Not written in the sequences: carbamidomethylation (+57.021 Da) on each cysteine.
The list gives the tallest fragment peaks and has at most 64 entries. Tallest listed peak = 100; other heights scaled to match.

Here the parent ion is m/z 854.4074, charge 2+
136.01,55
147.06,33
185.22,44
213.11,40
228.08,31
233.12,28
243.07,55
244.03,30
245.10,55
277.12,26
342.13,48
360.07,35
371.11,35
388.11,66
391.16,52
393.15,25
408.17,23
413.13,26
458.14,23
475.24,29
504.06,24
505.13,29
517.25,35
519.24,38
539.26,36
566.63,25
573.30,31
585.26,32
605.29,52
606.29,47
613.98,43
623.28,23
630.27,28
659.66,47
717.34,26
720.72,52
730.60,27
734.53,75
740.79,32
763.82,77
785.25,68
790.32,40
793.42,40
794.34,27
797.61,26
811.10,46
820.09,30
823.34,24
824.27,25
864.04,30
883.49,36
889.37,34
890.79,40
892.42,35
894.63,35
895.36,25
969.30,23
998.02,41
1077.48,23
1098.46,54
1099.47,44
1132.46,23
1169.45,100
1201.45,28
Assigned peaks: {"147.06": "y1", "517.25": "y4", "630.27": "y5", "717.34": "y6", "889.37": "y8", "1077.48": "y10", "539.26": "y10 2+", "360.07": "a3", "475.24": "a4", "388.11": "b3 or y3", "136.01": "Imm-Y"}
Rank 1: [-17.0265]-QYLDQSTGDSIEQIK (0.99)
Mods: cyclisation to pyroglutamate on the N-terminus; Molecular formula: C73H114N18O29; Precursor error: +0.2 ppm; Explained intensity: 16%; Bonds covered: 6 of 14; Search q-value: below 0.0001; Residues the ladder does not order: Q1-Q5, S6-T7, G8-D9, E12-I14

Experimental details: Organism(s): Trichodesmium erythraeum IMS101. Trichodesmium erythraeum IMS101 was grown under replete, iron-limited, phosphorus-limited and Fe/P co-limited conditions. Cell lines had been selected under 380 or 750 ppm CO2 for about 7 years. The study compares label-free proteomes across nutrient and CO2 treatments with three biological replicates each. Sample details: strain: IMS101. Proteolysis was carried out with trypsin. Analysis was carried out on Orbitrap Fusion. Fragments were measured at unit resolution, so match them within 0.5 m/z.